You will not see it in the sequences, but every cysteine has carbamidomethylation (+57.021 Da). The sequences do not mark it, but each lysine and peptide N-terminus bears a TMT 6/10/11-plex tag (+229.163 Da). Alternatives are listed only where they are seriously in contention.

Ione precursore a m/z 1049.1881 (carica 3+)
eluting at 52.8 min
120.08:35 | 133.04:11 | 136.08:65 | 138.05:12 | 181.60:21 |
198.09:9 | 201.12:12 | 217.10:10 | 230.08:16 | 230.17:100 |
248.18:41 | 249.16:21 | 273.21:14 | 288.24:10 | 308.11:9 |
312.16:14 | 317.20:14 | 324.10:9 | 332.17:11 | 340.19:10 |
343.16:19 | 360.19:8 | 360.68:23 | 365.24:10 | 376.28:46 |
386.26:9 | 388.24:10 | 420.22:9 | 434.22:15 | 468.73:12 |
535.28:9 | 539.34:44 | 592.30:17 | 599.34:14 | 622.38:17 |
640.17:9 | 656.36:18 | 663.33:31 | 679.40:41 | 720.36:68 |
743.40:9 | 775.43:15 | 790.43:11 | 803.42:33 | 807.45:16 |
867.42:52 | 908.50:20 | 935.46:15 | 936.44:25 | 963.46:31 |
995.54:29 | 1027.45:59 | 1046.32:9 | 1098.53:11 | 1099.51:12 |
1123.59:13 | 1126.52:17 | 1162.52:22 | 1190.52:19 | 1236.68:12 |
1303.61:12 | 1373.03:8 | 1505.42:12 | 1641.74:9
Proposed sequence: SAM[+15.9949]GAGFCYINDLTVIQSTQGM[+15.9949]YK
Estimated probability: 99%
Modified residues: oxidation on M3 and oxidation on M22
Molecular formula: C131[13C]8H219N31[15N]2O43S3
Theoretical neutral mass: 3144.5336 Da
Precursor error: +2.8 ppm
Share of listed intensity explained: 67%
Bond coverage: 13 of 23
Species: Rattus norvegicus
Neutral mass: 3144.542 Da
Interpreted peaks:
ion	m/z
imm F	120.08
imm C(cam)	133.04
imm Y	136.08
intact tag	230.17
b1	317.20
int IND	343.16
y1	376.28
b2	388.24
b3	535.28
y2	539.34
b4	592.30
b5-64	599.34
y3-64	622.38
b6-64	656.36
b5	663.33
y4-64	679.40
b6	720.36
y4	743.40
b7-64	803.42
y5-64	807.45
b7	867.42
y6-64	908.50
b8-64	963.46
y7-64	995.54
b8	1027.45
y8-64	1123.59
b9-64	1126.52
a9	1162.52
b9	1190.52
y9-64	1236.68
b10	1303.61

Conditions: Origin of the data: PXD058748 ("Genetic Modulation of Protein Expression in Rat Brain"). The sample material stems from Rattus norvegicus. Sample conditions: material: whole brain. Proteins were cut into peptides with trypsin. Instrument: Orbitrap Fusion (fragmentation by HCD).